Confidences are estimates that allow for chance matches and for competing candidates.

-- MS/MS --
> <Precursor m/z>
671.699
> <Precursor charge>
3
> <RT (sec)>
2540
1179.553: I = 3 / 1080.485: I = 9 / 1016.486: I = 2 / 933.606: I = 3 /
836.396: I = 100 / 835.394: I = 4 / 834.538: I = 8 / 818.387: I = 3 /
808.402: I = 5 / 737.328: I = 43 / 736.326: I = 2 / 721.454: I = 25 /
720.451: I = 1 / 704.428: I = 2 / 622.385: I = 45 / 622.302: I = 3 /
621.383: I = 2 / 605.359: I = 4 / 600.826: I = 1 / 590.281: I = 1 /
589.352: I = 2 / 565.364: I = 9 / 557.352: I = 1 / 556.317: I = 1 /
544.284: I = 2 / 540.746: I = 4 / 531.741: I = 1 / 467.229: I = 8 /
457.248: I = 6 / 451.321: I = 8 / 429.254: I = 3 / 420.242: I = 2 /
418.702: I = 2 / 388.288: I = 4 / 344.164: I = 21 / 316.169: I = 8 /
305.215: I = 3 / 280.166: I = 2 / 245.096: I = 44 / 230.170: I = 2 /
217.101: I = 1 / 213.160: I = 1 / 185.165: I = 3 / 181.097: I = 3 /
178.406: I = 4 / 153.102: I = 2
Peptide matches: {"(tmtpro)-DSDDVPM(ox)VLVGNK(tmtpro)": "very strong"}
Mods: a TMTpro tag on the N-terminus, oxidation on M7 and a TMTpro tag on K13
Matched intensity: 87%
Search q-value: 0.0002
Precursor neutral mass: 2012.075 Da
Fragment annotation:
y1+ 451.321
y2+ 565.364
y3+ 622.385
y4+ 721.454
y5+ 834.538
y6+ 933.606
y8++ 589.352
b1+ 420.242
b3+ 622.302
b4+ 737.328
b5+ 836.396
b7+ 1080.485
b8+ 1179.553
y3-NH3+ 605.359
y4-NH3+ 704.428
y8-CH4SO++ 557.352
b5-H2O+ 818.387
b7-CH4SO+ 1016.486
a5+ 808.402
internal-VL-CO 185.165
internal-VL 213.160
internal-PM(ox)-CO 217.101
internal-PM(ox) 245.096
internal-VPM(ox) 344.164
internal-PM(ox)VL 457.248
internal-PM(ox)VLV 556.317
cleaved tag 305.215

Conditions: The sample under study is from Homo sapiens. HCT116 NP-40 lysates treated 30 min with 1 mM metabolite or water, heated 48-58 °C, soluble fraction pooled, SP3 trypsin/LysC digestion, TMTpro labelling, basic RP fractionation (12 fractions), nanoLC-MS/MS on Orbitrap Fusion Lumos, HCD MS2. The sample: strain: HCT116; material: cell lysate; extract: soluble fraction after 48-58 °C heat gradient; multiplexed treatments: water control, O-acetyl-ADP-ribose, ADP-ribose, nicotinamide, NAD, AMP (1 mM each). The digestion used trypsin. Acquisition details: instrument Orbitrap Fusion Lumos, fragmentation HCD.